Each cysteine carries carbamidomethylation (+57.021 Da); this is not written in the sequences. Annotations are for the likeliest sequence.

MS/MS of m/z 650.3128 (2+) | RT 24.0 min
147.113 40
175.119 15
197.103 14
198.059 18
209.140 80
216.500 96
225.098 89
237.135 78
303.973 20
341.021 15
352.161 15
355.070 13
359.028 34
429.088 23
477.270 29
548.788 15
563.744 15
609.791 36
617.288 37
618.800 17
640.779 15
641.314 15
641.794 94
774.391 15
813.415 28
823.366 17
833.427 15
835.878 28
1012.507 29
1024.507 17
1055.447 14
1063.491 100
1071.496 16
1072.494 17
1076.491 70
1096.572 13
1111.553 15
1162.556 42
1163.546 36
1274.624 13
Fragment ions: 147.113 y1, 209.140 a2, 237.135 b2, 352.161 b3, 477.270 y5, 641.314 p-H2O²⁺, 641.794 p-NH3²⁺, 823.366 b7, 833.427 y8, 1063.491 y10, 1162.556 y11
Rank 1: HVDDQLDSGSVK - 99%
Calculated mass: 1298.6103 Da
Mass error: +0.6 ppm
Intensity explained: 40%
Bonds covered: 6 of 11
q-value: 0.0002
Source protein: Trafficking protein particle complex subunit 10 (TRAPPC10, A0A3Q1M4U3)
Species: Bos taurus
Observed mass: 1298.611 Da

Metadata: Organism of origin: Bos taurus. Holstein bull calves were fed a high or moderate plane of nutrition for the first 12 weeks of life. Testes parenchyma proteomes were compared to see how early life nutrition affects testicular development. Conditions of this sample: material: testes parenchyma. Digestion enzyme: trypsin. The instrument in this experiment was Q Exactive; ions were fragmented by HCD.